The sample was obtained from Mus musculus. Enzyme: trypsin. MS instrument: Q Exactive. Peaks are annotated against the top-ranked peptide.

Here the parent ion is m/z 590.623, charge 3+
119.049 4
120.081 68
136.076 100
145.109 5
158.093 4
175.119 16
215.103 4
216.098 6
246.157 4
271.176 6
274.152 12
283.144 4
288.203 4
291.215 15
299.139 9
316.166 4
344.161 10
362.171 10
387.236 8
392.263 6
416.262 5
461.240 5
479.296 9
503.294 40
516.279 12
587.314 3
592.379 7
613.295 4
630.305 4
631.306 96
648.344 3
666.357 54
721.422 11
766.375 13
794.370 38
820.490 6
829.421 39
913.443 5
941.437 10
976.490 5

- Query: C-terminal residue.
  R = arginine.

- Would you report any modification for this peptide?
  Yes, specifically an iTRAQ 4-plex tag on the N-terminus.

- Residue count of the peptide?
  12 residues long.

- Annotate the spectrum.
  y1 +R at 175.119, y2 +I at 288.203, y3 +Q at 416.262, y4 +S at 503.294, y5 +Y at 666.357, y6 +Y at 829.421, y7 +F at 976.490, b1 +[iTRAQ4plex]-E at 274.152, b2 +L at 387.236, b3 +E at 516.279, b4 +D at 631.306, b5 +Y at 794.370, b6 +F at 941.437, y1-NH3 at 158.093, y2-NH3 at 271.176, y5-H2O at 648.344, b4-H2O at 613.295, a1 at 246.157, a5 at 766.375, a6 at 913.443, int. SQ at 216.098, imm(F) at 120.081, imm(Y) at 136.076, cleaved tag at 145.109

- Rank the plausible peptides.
  - [iTRAQ4plex]-ELEDYFYYSQIR (99%)

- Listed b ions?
  b1, b2, b3, b4, b5 and b6.

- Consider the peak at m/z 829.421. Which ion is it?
  That peak, m/z 829.421, is y6: the last 6 residues (YYSQIR), charge 1+.